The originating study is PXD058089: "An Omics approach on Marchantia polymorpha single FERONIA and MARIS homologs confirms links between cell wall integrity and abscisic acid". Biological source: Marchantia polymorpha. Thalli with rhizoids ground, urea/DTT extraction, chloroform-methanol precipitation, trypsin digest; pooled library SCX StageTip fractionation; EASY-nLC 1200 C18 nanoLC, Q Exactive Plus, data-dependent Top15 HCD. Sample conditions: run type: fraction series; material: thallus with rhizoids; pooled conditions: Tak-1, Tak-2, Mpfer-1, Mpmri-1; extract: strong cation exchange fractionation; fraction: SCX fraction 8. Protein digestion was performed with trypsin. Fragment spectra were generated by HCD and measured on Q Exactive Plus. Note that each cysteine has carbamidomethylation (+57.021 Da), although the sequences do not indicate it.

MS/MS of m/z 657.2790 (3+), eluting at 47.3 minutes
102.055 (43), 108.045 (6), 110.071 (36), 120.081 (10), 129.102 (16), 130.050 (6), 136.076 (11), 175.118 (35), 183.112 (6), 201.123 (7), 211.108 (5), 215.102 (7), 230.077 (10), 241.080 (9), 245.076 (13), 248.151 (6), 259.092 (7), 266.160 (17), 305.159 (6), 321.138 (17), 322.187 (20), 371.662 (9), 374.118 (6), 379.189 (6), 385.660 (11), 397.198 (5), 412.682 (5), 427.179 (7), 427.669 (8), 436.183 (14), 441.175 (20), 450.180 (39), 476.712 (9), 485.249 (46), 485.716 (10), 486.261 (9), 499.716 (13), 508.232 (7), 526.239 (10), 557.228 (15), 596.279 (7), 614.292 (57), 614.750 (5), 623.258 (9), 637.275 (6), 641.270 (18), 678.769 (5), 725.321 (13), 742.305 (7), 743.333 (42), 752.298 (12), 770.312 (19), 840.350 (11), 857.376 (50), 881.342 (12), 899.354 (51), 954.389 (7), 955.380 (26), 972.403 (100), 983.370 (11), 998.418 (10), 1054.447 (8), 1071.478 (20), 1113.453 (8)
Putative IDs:
#1 HKMEDEEVDNEEYFR | confident, 99%
Modifications: none | Calculated monoisotopic mass: 1968.8160 Da | Cleavages seen: 13 of 14 | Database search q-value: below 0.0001 | Protein: Peptidase C14 caspase domain-containing protein (AXG93_237s1000, A0A176VKF0) | Protein's organism: Marchantia polymorpha | Precursor neutral mass: 1968.815 Da
Marked peaks: 175.118: y1+, 322.187: y2+, 485.249: y3+, 614.292: y4+, 743.333: y5+, 857.376: y6+, 972.403: y7+, 1071.478: y8+, 266.160: b2+, 397.198: b3+, 526.239: b4+, 641.270: b5+, 321.138: b5++, 770.312: b6+, 385.660: b6++, 899.354: b7+, 450.180: b7++, 998.418: b8+, 499.716: b8++, 1113.453: b9+, 557.228: b9++, 678.769: b11++, 305.159: y2-NH3+, 596.279: y4-H2O+, 725.321: y5-H2O+, 840.350: y6-NH3+, 954.389: y7-H2O+, 955.380: y7-NH3+, 1054.447: y8-NH3+, 248.151: b2-H2O+, 379.189: b3-H2O+, 508.232: b4-H2O+, 623.258: b5-H2O+, 752.298: b6-H2O+, 881.342: b7-H2O+, 441.175: b7-H2O++, 215.102: internal VD, 230.077: internal DN, 241.080: internal EE-H2O, 245.076: internal ED, 259.092: internal EE, 374.118: internal EDE, 102.055: immonium E, 110.071: immonium H, 120.081: immonium F, 136.076: immonium Y